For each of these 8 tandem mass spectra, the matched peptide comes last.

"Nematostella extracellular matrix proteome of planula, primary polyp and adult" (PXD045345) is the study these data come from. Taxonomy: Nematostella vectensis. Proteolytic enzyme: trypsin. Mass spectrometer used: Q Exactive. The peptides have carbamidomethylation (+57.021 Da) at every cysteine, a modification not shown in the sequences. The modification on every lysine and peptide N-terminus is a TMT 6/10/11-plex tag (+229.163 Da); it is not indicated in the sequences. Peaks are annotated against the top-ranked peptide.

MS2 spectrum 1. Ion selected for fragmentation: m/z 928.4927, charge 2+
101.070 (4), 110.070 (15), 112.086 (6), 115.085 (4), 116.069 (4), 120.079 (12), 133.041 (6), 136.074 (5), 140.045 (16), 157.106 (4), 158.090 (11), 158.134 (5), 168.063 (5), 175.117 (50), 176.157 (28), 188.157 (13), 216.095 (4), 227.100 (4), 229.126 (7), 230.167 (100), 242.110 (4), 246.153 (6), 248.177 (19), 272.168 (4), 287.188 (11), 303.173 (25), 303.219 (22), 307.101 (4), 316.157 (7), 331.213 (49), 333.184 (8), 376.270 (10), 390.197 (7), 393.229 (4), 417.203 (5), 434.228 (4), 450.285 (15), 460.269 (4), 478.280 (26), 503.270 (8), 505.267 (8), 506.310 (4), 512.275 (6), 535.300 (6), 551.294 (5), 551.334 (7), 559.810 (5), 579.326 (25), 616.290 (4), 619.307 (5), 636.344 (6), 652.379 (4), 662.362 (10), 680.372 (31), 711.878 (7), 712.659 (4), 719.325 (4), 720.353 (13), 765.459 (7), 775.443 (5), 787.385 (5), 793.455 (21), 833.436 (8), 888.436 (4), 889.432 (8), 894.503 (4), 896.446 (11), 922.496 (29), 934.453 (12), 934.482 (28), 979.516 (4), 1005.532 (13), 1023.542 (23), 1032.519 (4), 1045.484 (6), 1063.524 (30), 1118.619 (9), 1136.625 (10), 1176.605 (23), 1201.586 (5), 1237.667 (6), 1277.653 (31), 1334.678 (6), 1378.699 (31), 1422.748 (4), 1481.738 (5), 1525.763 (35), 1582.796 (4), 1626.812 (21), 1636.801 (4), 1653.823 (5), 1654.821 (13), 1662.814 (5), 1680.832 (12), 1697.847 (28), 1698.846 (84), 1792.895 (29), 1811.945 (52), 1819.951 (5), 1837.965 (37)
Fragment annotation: {"112.086": "R-NH3 immonium", "120.079": "F immonium", "157.106": "y1-H2O", "158.090": "y1-NH3", "175.117": "y1", "216.095": "internal-TN", "229.126": "y2-NH3", "230.167": "whole tag", "246.153": "y2", "303.219": "a1", "316.157": "y3-NH3", "331.213": "b1", "333.184": "y3", "417.203": "y4-NH3", "434.228": "y4", "450.285": "a2", "460.269": "b2-H2O", "478.280": "b2", "505.267": "y5", "551.334": "a3", "579.326": "b3", "619.307": "y6", "652.379": "a4", "662.362": "b4-H2O", "680.372": "b4", "720.353": "y7", "765.459": "a5", "775.443": "b5-H2O", "793.455": "b5", "833.436": "y8", "894.503": "a6", "922.496": "b6", "934.482": "y9", "1005.532": "b7-H2O", "1023.542": "b7", "1063.524": "y10", "1118.619": "b8-H2O", "1136.625": "b8", "1176.605": "y11", "1237.667": "b9", "1277.653": "y12", "1334.678": "b10-NH3", "1378.699": "y13", "1422.748": "b11", "1525.763": "y14"}
Peptide call: TFTTIETITNATSAR, very high
Error: -9.8 ppm; Share of listed intensity explained: 56%; Backbone bonds with an ion: 14 of 14; Protein's organism: Nematostella vectensis

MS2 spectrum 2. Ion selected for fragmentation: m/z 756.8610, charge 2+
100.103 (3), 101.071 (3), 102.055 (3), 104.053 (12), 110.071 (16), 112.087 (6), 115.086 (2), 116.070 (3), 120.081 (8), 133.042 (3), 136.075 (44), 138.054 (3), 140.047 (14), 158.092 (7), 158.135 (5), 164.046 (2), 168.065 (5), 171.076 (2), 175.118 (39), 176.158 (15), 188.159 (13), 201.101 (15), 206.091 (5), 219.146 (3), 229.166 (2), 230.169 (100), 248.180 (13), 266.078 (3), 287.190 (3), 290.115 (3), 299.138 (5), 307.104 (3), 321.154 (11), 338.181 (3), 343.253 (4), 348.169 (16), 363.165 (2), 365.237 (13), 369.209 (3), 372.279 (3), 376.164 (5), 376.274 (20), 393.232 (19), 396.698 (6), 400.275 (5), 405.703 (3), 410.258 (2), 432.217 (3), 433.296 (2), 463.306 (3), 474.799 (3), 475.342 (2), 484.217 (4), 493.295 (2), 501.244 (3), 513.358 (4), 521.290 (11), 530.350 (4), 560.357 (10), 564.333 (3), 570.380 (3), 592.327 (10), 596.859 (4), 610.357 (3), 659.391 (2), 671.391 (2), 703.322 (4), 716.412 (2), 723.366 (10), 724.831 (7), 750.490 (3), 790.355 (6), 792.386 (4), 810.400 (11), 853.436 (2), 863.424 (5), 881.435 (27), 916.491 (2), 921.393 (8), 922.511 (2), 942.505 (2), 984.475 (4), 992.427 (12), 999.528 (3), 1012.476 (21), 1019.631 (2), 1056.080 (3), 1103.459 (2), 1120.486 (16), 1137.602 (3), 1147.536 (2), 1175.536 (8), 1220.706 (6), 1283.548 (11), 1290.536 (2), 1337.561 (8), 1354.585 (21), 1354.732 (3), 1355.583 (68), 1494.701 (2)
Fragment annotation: {"101.071": "Q immonium", "104.053": "M immonium", "112.087": "R-NH3 immonium", "136.075": "Y immonium", "158.092": "y1-NH3", "175.118": "y1", "230.169": "whole tag", "290.115": "internal-AMS", "321.154": "y2-NH3", "338.181": "y2", "365.237": "a1", "393.232": "b1", "484.217": "y3-NH3", "493.295": "a2", "501.244": "y3", "521.290": "b2", "564.333": "a3", "592.327": "b3", "703.322": "y5", "723.366": "b4", "790.355": "y6", "792.386": "b5-H2O", "810.400": "b5", "853.436": "a6", "863.424": "b6-H2O", "881.435": "b6", "921.393": "y7", "984.475": "a7", "992.427": "y8", "1012.476": "b7", "1103.459": "y9-NH3", "1120.486": "y9", "1147.536": "a8", "1175.536": "b8"}
Peptide call: YQAMSAMYYR, very high
Error: -1.9 ppm; Share of listed intensity explained: 51%; Backbone bonds with an ion: 9 of 9; Protein's organism: Nematostella vectensis

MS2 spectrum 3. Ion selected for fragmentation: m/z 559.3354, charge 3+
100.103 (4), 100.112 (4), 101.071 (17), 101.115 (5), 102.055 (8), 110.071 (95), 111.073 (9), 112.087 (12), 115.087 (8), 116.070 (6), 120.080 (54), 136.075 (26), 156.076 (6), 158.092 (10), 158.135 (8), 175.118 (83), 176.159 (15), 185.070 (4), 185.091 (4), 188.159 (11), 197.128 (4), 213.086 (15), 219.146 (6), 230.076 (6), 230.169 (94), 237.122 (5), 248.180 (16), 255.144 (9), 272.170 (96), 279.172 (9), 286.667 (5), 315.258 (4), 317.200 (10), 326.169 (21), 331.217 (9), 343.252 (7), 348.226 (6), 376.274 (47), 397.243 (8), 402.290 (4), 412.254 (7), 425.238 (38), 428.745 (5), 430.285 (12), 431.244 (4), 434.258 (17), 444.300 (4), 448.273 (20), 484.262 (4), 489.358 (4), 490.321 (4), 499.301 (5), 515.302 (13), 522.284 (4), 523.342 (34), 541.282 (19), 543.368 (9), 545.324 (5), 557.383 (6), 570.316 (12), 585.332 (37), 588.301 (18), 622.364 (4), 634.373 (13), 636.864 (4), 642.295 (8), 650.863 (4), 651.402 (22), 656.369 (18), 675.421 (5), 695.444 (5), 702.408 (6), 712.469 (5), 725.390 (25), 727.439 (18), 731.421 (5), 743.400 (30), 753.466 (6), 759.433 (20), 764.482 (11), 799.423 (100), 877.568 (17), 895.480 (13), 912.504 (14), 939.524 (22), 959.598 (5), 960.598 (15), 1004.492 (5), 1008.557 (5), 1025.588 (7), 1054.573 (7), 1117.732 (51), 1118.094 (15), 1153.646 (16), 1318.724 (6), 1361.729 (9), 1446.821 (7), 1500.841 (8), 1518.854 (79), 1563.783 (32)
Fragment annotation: {"101.071": "Q immonium", "112.087": "R-NH3 immonium", "120.080": "F immonium", "230.169": "whole tag", "317.200": "b1", "326.169": "internal-PDL", "376.274": "y1", "431.244": "b2", "523.342": "y2", "545.324": "y7^2", "570.316": "b3-NH3", "634.373": "y3-NH3", "650.863": "b9^2", "651.402": "y3", "764.482": "y4", "799.423": "b5", "877.568": "y5", "895.480": "b6-NH3", "912.504": "b6", "1008.557": "b7-NH3", "1025.588": "b7", "1153.646": "b8"}
Peptide call: SNRPDLLQFK, very high
Error: +1.2 ppm; Share of listed intensity explained: 32%; Backbone bonds with an ion: 8 of 9; Protein's organism: Nematostella vectensis

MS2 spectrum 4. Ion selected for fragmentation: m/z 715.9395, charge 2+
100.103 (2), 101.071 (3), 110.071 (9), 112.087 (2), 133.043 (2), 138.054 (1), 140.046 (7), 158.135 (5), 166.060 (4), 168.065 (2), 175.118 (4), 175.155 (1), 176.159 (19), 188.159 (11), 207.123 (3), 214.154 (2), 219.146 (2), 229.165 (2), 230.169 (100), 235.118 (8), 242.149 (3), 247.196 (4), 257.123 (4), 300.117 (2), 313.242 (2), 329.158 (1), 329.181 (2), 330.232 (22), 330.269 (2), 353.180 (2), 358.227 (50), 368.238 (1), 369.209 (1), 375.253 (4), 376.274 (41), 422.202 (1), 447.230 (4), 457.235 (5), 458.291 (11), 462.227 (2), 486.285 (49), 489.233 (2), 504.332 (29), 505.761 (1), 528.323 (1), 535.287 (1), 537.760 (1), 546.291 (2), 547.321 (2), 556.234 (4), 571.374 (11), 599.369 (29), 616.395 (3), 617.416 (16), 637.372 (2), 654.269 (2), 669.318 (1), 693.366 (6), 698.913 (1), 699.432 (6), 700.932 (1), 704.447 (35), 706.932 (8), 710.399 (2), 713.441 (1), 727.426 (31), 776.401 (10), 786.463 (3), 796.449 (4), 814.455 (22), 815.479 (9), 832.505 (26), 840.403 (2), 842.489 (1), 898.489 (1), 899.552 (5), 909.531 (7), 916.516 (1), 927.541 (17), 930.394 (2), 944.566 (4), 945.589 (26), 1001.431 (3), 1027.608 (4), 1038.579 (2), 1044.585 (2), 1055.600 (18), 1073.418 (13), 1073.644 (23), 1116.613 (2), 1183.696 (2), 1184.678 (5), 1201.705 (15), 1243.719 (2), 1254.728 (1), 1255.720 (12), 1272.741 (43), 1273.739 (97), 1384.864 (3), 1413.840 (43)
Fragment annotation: {"101.071": "Q immonium", "214.154": "internal-QL-CO", "230.169": "whole tag", "242.149": "internal-QL", "329.181": "internal-LQS", "330.232": "a1", "358.227": "b1", "376.274": "y1", "457.235": "internal-QLQS", "458.291": "a2", "486.285": "b2", "504.332": "y2", "528.323": "y7-H2O^2", "571.374": "a3", "599.369": "b3", "617.416": "y3", "699.432": "a4", "704.447": "y4", "706.932": "precursor-H2O^2", "710.399": "b4-NH3", "727.426": "b4", "786.463": "a5", "796.449": "b5-H2O", "814.455": "b5", "815.479": "y5-NH3", "832.505": "y5", "899.552": "a6", "909.531": "b6-H2O", "927.541": "b6", "945.589": "y6", "1027.608": "a7", "1038.579": "b7-NH3", "1055.600": "b7", "1073.644": "y7"}
Peptide call: QQLQSLQK, very high
Error: -1.0 ppm; Share of listed intensity explained: 60%; Backbone bonds with an ion: 7 of 7; Protein's organism: Nematostella vectensis

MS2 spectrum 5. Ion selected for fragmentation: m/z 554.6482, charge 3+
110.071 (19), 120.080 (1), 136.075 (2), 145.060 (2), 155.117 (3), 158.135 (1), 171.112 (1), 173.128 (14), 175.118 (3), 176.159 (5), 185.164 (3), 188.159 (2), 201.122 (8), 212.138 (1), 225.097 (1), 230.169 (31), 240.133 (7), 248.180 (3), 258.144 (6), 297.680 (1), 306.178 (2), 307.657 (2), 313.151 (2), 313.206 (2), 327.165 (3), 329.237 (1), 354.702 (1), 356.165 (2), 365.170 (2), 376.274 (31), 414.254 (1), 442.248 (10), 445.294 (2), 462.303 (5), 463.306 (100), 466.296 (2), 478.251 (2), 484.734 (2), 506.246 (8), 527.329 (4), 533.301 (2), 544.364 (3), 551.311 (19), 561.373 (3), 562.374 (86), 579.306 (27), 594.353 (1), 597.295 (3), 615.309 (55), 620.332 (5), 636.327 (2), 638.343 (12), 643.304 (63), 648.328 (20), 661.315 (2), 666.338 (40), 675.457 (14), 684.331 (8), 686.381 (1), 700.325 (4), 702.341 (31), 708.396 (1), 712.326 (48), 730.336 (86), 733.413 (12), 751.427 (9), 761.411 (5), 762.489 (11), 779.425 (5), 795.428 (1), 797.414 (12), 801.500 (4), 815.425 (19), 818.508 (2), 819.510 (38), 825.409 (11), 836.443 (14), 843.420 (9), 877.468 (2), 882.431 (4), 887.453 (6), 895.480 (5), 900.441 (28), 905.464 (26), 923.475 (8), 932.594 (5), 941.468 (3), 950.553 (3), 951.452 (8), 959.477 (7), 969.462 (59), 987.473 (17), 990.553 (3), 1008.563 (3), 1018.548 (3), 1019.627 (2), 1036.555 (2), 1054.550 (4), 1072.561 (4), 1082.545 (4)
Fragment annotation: {"110.071": "H immonium", "145.060": "internal-GS", "171.112": "internal-IG", "173.128": "internal-SI-CO", "201.122": "internal-SI", "225.097": "internal-HS", "230.169": "whole tag", "240.133": "internal-SIG-H2O", "258.144": "internal-SIG", "313.151": "b3-H2O^2", "376.274": "y1", "442.248": "b2-CH4SO", "445.294": "y2-H2O", "463.306": "y2", "478.251": "a2", "506.246": "b2", "544.364": "y3-H2O", "562.374": "y3", "579.306": "b3-CH4SO", "615.309": "a3", "643.304": "b3", "666.338": "b4-CH4SO", "675.457": "y4", "702.341": "a4", "712.326": "b4-H2O", "730.336": "b4", "762.489": "y5", "779.425": "b5-CH4SO", "801.500": "y6-H2O", "815.425": "a5", "819.510": "y6", "825.409": "b5-H2O", "836.443": "b6-CH4SO", "843.420": "b5", "882.431": "b6-H2O", "900.441": "b6", "923.475": "b7-CH4SO", "932.594": "y7", "959.477": "a7", "969.462": "b7-H2O", "987.473": "b7", "1019.627": "y8", "1036.555": "b8-CH4SO", "1082.545": "b8-H2O"}
Peptide call: M[Oxidation]EHSIGSIVSK, very high
Error: +0.2 ppm; Share of listed intensity explained: 79%; Backbone bonds with an ion: 9 of 10; Protein's organism: Nematostella vectensis

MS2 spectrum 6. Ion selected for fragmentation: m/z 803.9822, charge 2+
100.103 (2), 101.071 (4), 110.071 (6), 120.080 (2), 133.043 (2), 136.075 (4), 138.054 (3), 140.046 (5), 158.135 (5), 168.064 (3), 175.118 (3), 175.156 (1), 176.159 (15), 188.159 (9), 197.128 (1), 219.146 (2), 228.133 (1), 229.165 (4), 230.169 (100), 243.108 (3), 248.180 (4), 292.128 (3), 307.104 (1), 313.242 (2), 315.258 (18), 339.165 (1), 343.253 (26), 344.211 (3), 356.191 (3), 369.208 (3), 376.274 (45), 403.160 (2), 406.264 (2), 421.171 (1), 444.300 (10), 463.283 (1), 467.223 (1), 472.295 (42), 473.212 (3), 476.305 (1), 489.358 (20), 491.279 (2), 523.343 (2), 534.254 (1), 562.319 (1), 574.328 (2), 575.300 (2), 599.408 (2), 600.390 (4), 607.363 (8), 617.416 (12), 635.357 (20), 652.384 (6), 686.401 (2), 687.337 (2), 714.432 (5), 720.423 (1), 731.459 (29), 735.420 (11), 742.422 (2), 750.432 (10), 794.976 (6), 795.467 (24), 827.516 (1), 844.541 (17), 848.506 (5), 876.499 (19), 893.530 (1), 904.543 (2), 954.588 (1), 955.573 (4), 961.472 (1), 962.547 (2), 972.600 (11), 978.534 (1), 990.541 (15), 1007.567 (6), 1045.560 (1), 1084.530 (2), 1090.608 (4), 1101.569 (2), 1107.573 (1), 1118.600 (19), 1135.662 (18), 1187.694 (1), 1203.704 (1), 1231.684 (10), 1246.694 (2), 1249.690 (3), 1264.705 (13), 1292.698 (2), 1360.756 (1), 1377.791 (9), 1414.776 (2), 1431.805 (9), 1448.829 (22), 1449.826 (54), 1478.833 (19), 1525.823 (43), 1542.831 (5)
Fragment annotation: {"101.071": "Q immonium", "136.075": "Y immonium", "228.133": "internal-IN", "230.169": "whole tag", "243.108": "internal-NQ", "292.128": "internal-YQ", "315.258": "a1", "343.253": "b1", "356.191": "internal-QIN", "376.274": "y1", "403.160": "internal-EYQ-H2O", "421.171": "internal-EYQ", "444.300": "a2", "472.295": "b2", "489.358": "y2", "534.254": "internal-EYQI", "599.408": "y3-H2O", "600.390": "y3-NH3", "607.363": "a3", "617.416": "y3", "635.357": "b3", "714.432": "y4-NH3", "731.459": "y4", "794.976": "precursor-H2O^2", "795.467": "precursor-NH3^2", "827.516": "y5-NH3", "844.541": "y5", "848.506": "a5", "876.499": "b5", "955.573": "y6-NH3", "962.547": "a6", "972.600": "y6", "990.541": "b6", "1090.608": "a7", "1101.569": "b7-NH3", "1118.600": "b7", "1135.662": "y7", "1231.684": "b8", "1246.694": "y8-H2O", "1264.705": "y8"}
Peptide call: LEYQINQLK, very high
Error: +0.2 ppm; Share of listed intensity explained: 63%; Backbone bonds with an ion: 8 of 8; Protein's organism: Nematostella vectensis

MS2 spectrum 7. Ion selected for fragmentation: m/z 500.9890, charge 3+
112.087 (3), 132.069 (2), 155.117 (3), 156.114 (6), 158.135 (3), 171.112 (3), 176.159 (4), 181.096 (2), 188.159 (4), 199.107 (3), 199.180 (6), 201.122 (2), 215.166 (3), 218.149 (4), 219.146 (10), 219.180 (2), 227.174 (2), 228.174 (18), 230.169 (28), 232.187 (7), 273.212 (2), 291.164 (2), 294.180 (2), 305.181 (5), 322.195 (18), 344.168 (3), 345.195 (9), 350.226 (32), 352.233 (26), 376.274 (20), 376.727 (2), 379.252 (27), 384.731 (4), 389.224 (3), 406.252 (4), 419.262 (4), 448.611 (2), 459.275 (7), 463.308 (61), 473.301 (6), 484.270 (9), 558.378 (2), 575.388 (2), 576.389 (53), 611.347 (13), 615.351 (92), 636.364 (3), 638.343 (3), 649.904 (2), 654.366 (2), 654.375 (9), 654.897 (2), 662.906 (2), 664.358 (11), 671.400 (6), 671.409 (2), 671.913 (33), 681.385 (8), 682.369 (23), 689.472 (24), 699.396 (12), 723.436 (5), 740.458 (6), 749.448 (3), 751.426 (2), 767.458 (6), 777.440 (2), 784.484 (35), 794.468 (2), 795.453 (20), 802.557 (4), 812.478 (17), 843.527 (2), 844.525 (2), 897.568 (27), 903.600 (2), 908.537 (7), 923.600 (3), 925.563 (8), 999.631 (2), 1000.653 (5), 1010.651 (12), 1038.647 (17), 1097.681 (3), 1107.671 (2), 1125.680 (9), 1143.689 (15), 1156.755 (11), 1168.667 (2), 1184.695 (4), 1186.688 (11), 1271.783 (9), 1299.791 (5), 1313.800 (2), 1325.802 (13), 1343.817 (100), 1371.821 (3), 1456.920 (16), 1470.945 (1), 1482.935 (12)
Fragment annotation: {"112.087": "R-NH3 immonium", "230.169": "whole tag", "291.164": "b3-NH3^2", "345.195": "b1", "376.274": "y1", "463.308": "y2", "473.301": "a2", "484.270": "b2-NH3", "558.378": "y3-H2O", "576.389": "y3", "671.400": "a4", "681.385": "b4-H2O", "682.369": "b4-NH3", "689.472": "y4", "699.396": "b4", "784.484": "a5", "794.468": "b5-H2O", "795.453": "b5-NH3", "802.557": "y5", "812.478": "b5", "897.568": "a6", "903.600": "y6", "908.537": "b6-NH3", "925.563": "b6", "1000.653": "y7", "1010.651": "a7", "1038.647": "b7", "1097.681": "a8", "1107.671": "b8-H2O", "1125.680": "b8", "1156.755": "y8"}
Peptide call: DRPTIILSK, very high
Error: +0.7 ppm; Share of listed intensity explained: 42%; Backbone bonds with an ion: 8 of 8; Protein's organism: Nematostella vectensis

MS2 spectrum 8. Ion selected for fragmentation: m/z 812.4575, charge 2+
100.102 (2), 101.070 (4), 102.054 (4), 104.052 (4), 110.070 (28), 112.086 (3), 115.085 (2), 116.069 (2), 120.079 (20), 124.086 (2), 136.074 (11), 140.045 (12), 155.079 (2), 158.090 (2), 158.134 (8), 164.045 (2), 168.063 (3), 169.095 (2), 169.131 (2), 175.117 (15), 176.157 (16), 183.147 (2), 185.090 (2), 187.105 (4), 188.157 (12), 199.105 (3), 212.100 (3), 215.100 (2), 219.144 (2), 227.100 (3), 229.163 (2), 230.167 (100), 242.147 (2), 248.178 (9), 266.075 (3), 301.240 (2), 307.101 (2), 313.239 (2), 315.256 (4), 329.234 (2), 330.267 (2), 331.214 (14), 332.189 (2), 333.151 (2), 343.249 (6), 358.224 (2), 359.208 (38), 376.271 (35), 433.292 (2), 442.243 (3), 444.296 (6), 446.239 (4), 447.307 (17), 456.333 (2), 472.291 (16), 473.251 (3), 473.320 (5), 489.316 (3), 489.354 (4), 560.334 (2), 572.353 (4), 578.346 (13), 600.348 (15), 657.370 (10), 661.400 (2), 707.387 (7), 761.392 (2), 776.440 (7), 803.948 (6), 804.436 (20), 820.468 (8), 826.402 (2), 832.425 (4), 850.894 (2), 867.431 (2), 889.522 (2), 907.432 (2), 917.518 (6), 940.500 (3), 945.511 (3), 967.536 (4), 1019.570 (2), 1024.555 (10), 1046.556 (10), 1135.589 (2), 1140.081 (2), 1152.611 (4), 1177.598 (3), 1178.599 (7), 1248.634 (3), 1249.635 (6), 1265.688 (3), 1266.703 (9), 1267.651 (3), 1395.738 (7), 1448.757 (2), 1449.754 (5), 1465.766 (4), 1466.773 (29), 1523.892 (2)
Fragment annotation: {"101.070": "Q immonium", "102.054": "E immonium", "104.052": "M immonium", "120.079": "F immonium", "230.167": "whole tag", "331.214": "a1", "333.151": "internal-QGF", "359.208": "b1", "376.271": "y1", "444.296": "a2", "447.307": "y2", "472.291": "b2", "560.334": "y3-H2O", "572.353": "a3", "578.346": "y3", "600.348": "b3", "657.370": "b4", "707.387": "y4", "776.440": "a5", "804.436": "b5", "820.468": "y5", "889.522": "a6", "917.518": "b6", "967.536": "y6", "1024.555": "y7", "1046.556": "b7", "1135.589": "y8-NH3", "1152.611": "y8", "1177.598": "b8", "1248.634": "b9", "1265.688": "y9"}
Peptide call: ELQGFLEMAK, very high
Error: -6.3 ppm; Share of listed intensity explained: 56%; Backbone bonds with an ion: 9 of 9; Protein's organism: Nematostella vectensis